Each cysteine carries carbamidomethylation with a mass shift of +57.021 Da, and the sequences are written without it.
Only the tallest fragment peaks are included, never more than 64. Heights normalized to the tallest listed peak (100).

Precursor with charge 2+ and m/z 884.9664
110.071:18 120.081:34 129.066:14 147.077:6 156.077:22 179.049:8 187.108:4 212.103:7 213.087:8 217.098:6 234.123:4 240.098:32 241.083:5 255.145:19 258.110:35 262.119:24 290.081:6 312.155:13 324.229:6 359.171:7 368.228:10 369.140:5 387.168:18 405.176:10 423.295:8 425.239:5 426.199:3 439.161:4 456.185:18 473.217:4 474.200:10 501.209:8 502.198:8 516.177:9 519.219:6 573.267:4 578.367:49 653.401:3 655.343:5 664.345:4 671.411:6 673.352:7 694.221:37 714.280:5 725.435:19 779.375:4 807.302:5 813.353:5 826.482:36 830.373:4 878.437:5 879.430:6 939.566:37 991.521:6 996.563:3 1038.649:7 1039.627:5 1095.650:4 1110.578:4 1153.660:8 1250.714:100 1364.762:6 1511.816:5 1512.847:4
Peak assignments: 110.071 = imm(H) | 120.081 = imm(F) | 156.077 = y1 | 212.103 = int(NP) | 213.087 = int(PD) | 234.123 = int(FN-CO) | 240.098 = b2-H2O | 241.083 = b2-NH3 | 255.145 = y2 | 258.110 = b2 | 262.119 = int(FN) | 312.155 = int(PDV) | 324.229 = int(PII) | 359.171 = int(FNP) | 368.228 = y3 | 387.168 = b3-H2O | 405.176 = b3 | 423.295 = int(PIIV) | 425.239 = int(PDVI) | 426.199 = int(NPDV) | 474.200 = int(FNPD) | 501.209 = b4-H2O | 502.198 = b4-NH3 | 519.219 = b4 | 578.367 = y5 | 673.352 = int(PDVITF) | 714.280 = b6-NH3 | 725.435 = y6 | 826.482 = y7 | 830.373 = b7 | 939.566 = y8 | 1153.660 = y10 | 1250.714 = y11 | 1364.762 = y12 | 1511.816 = y13
ID: EQFNPDVITFPIIVH (confidence 99%)
Formula: C84H125N19O23; Neutral mass: 1767.918 Da; Specificity: one end was not made by the enzyme

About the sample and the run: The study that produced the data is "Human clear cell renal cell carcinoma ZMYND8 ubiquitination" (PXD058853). The biological source of the sample is Homo sapiens. Enzyme used for proteolysis: trypsin. Recorded on LTQ Orbitrap Elite. Charge deconvolution was applied to those fragments whose charge was readable.